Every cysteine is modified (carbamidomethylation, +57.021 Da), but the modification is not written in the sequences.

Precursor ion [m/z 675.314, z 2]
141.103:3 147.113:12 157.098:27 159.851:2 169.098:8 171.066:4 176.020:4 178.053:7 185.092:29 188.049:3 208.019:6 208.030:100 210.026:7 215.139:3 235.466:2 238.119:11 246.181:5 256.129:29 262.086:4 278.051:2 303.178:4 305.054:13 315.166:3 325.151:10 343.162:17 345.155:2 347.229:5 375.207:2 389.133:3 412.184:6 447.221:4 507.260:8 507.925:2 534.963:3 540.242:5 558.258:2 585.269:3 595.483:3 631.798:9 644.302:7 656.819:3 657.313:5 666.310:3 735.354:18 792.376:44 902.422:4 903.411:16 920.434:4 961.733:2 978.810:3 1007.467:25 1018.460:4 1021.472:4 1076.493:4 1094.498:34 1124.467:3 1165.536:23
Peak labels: 141.10 internal PA-28; 147.11 y1; 157.10 a2; 169.10 internal PA; 185.09 b2; 238.12 b3-18; 246.18 y2; 256.13 b3; 262.09 internal CT; 315.17 a4; 325.15 b4-18; 343.16 b4; 347.23 y3; 389.13 internal PMC; 412.18 b5-18; 507.26 y4; 540.24 b6-18; 558.26 b6; 631.80 y12^2; 666.31 p-18^2; 735.35 y6; 792.38 y7; 902.42 y8-18; 903.41 y8-17; 920.43 y8; 1007.47 y9; 1076.49 y10-18; 1094.50 y10; 1165.54 y11
Assignment: SPASSQGPMCTVK
Match confidence: 99%
Modified residues: only the fixed ones
Formula: C54H92N16O20S2
Bonds covered: 11 of 12
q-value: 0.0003
Neutral mass: 1348.613 Da
Stretches of unproven order: P8-M9

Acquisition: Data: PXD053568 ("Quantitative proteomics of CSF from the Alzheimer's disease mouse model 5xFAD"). Sample origin: Mus musculus. Recorded for this sample: material: cerebrospinal fluid. The digest was prepared with trypsin. How were the spectra acquired? On Q Exactive HF, using HCD.